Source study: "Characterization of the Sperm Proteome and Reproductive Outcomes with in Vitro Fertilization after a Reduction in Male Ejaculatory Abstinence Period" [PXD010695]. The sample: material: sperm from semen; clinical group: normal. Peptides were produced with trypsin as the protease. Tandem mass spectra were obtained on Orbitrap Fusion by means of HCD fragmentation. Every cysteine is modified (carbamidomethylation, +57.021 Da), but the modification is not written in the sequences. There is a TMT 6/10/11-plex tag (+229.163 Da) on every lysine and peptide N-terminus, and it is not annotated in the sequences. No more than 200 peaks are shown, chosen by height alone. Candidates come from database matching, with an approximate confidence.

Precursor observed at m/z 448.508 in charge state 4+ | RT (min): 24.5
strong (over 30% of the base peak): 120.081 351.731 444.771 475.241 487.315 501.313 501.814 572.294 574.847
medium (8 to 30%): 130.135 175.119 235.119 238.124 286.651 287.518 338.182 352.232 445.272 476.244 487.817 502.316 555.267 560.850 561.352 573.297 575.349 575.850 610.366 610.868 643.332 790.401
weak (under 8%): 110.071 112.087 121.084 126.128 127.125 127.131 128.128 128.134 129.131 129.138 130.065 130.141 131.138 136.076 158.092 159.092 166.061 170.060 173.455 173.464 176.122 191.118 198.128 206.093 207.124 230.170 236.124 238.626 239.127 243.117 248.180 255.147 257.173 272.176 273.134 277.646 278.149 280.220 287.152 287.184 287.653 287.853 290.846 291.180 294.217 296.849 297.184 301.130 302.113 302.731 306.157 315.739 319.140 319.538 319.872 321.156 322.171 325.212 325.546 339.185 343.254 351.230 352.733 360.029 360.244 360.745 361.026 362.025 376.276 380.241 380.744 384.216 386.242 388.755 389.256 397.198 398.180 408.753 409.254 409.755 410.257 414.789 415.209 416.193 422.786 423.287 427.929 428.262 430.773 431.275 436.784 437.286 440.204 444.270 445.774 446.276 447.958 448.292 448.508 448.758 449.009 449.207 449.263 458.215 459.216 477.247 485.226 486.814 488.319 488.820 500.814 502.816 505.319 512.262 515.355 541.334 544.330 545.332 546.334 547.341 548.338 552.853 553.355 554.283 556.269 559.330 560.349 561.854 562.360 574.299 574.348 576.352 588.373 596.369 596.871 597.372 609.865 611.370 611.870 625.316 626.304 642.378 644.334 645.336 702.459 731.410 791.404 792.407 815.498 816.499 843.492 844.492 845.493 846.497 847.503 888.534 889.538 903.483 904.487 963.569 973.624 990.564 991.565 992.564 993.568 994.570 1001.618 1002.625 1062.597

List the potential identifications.
KDWLFAPHYR (very high, 99%)

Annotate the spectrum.
501.313 is b4(2+), 572.294 is y4, 444.771 is b3(2+), 351.731 is b2(2+), 574.847 is b5(2+), 120.081 is imm(F), 501.814 is b4(2+) iso1, 475.241 is y3, 445.272 is b3(2+) iso1, 575.349 is b5(2+) iso1, 286.651 is y4(2+), 573.297 is y4 iso1, 338.182 is y2, 352.232 is b2(2+) iso1, 610.366 is b6(2+), 643.332 is y5, 790.401 is y6, 235.119 is internal PH, 175.119 is y1, 238.124 is y3(2+), 502.316 is b4(2+) iso2, 610.868 is b6(2+) iso1, 575.850 is b5(2+) iso2, 476.244 is y3 iso1, 555.267 is y4-NH3, 130.135 is reporter, 129.131 is reporter, 110.071 is imm(H), 458.215 is y3-NH3, 791.404 is y6 iso1, 287.152 is y4(2+) iso1, 445.774 is b3(2+) iso2, 644.334 is y5 iso1, 159.092 is imm(W), 128.128 is reporter, 448.758 is precursor(4+) iso1, 230.170 is cleaved tag, 130.141 is reporter, 131.138 is reporter, 129.138 is reporter, 611.370 is b6(2+) iso2, 121.084 is imm(F) iso1, 126.128 is reporter, 574.299 is y4 iso2, 127.131 is reporter, 448.508 is precursor(4+), 128.134 is reporter, 301.130 is internal HY, 339.185 is y2 iso1, 321.156 is y2-NH3, 352.733 is b2(2+) iso2, 207.124 is internal PH-CO, 1001.618 is b4, 238.626 is y3(2+) iso1, 888.534 is b3, 127.125 is reporter, 273.134 is internal HY-CO, 449.009 is precursor(4+) iso2, 903.483 is y7, 136.076 is imm(Y), 556.269 is y4-NH3 iso1, 459.216 is y3-NH3 iso1, 322.171 is y5(2+), 702.459 is b2, 502.816 is b4(2+) iso3, 158.092 is y1-NH3, 236.124 is internal PH iso1, 287.653 is y4(2+) iso2, 554.283 is y4-H2O, 398.180 is internal PHY, 626.304 is y5-NH3, 294.217 is b1(2+), 792.407 is y6 iso2, 645.336 is y5 iso2, 1002.625 is b4 iso1, 477.247 is y3 iso2, 576.352 is b5(2+) iso3, 306.157 is internal APH, 904.487 is y7 iso1, 449.263 is precursor(4+) iso3, 446.276 is b3(2+) iso3, 889.538 is b3 iso1, 112.087 is imm(R-NH3), 611.870 is b6(2+) iso3, 176.122 is y1 iso1, 973.624 is a4, 302.113 is internal DW, 239.127 is y3(2+) iso2

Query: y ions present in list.
y1, y2, y3, y4, y5, y6 and y7.

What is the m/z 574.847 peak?
You are looking at b5(2+) at m/z 574.847, which corresponds to the first 5 residues (KDWLF), charge 2+.